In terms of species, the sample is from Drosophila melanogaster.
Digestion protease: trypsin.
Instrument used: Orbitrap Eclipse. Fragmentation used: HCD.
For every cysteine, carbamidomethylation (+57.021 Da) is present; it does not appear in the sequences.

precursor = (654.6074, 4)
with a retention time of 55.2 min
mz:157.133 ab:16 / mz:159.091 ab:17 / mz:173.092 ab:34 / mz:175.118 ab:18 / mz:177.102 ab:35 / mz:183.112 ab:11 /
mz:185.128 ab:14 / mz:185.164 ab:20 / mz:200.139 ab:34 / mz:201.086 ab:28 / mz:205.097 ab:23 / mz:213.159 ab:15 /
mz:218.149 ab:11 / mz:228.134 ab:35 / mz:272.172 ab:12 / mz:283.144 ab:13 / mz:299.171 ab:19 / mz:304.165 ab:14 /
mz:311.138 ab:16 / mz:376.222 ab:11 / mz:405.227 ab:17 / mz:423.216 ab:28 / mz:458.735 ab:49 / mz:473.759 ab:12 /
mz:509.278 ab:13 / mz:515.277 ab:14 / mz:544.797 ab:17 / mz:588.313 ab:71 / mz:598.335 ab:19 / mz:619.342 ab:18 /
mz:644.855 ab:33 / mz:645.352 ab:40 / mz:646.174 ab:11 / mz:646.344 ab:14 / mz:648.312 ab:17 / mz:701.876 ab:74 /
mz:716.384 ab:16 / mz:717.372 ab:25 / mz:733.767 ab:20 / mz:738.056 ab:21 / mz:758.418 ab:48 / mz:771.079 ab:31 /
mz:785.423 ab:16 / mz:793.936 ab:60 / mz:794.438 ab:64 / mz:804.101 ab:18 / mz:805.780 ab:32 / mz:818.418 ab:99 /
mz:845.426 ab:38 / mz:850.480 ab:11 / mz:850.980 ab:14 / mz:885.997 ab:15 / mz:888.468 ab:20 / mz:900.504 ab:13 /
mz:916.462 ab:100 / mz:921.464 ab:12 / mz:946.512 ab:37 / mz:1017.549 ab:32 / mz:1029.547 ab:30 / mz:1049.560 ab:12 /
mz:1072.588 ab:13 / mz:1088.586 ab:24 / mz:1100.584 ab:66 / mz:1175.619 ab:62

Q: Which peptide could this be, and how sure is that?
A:
1. AEFARAAQALAINISAAKGLQDVMR	99%

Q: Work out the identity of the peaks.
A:
175.118: y1
405.227: y3
648.312: y5
818.418: y7
946.512: y8
473.759: y8++
1017.549: y9
509.278: y9++
1088.586: y10
544.797: y10++
1175.619: y11
588.313: y11++
644.855: y12++
701.876: y13++
758.418: y14++
793.936: y15++
850.480: y16++
885.997: y17++
805.780: y23+++
201.086: b2
717.372: b7
845.426: b8
423.216: b8++
916.462: b9
458.735: b9++
1029.547: b10
515.277: b10++
1100.584: b11
785.423: y15-NH3++
598.335: b12-H2O++
173.092: a2
888.468: a9
1072.588: a11
157.133: int AL-CO
185.128: int AL
200.139: int AK
228.134: int IN
299.171: int AIN
645.352: y12++ iso1
794.438: y15++ iso1
850.980: y16++ iso1